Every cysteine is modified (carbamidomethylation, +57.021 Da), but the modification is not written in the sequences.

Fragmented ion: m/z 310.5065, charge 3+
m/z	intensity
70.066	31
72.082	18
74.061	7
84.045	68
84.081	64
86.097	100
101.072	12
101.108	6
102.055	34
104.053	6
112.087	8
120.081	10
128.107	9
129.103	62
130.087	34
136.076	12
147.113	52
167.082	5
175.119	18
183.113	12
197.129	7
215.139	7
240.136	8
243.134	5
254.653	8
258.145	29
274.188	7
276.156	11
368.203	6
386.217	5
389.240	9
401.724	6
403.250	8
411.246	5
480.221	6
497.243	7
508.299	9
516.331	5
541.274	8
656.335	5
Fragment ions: 147.113 (y1), 74.061 (y1++), 276.156 (y2), 389.240 (y3), 401.724 (y6++), 541.274 (b4), 129.103 (y1-H2O), 130.087 (y1-NH3), 258.145 (y2-H2O), 84.045 (immonium E-H2O), 84.081 (immonium K-NH3), 86.097 (immonium L/I), 101.072 (immonium Q), 101.108 (immonium K), 102.055 (immonium E), 112.087 (immonium R-NH3)
Best match: [Delta:H(2)C(2)]-TRQELEK
Conf.: moderate
Alternatives: none

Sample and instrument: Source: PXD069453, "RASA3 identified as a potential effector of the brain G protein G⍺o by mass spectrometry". Organism: Mus musculus. The enzyme used for digestion was trypsin. Instrument and fragmentation method: Q Exactive Plus, HCD.